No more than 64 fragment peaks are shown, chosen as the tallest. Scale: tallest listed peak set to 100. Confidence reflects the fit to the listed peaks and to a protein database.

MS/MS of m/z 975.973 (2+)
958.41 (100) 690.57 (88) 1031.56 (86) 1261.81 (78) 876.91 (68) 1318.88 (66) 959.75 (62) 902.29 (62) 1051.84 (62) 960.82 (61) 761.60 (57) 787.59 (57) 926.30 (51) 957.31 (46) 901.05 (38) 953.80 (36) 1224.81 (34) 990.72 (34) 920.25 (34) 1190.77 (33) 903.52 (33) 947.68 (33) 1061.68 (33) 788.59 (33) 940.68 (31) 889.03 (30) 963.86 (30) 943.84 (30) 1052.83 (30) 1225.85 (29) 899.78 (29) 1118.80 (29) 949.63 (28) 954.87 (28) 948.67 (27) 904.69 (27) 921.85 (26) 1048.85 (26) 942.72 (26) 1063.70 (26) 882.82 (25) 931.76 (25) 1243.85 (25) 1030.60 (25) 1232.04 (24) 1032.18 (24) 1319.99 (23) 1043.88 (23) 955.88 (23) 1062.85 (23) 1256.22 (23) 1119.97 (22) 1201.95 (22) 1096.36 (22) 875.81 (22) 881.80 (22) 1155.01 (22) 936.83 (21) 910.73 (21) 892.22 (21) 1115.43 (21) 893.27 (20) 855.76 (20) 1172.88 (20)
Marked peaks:
- 690.57: y6
- 761.60: y7
- 1118.80: y10
- 1119.97: y10 isotope
- 1190.77: b11
- 1243.85: b12-H2O
- 1261.81: b12
- 1318.88: y12
- 1319.99: y12 isotope
Interpretation: EAGEFVSLDELAPVAM[Oxidation]EK, probability 90%
Modified residues: oxidation on M16
Formula: C85H135N19O31S
Theoretical neutral mass: 1949.9292 Da
Backbone bonds with an ion: 4 of 17
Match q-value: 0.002
Measured neutral mass: 1949.931 Da
Residues whose order the peaks leave open: E1-V6, S7-L8, D9-L11, P13-K18

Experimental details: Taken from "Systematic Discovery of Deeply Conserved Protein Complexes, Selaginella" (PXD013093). Sample source (organism): Selaginella moellendorffii. Conditions of this sample: run type: fraction series; material: green tissue; extract: native protein extract, size exclusion chromatography; fraction: SEC fraction 06. The peptides come from proteins digested with trypsin. What were the spectra measured on? Orbitrap Fusion Lumos. Expect fragment mass errors of up to 0.5 m/z.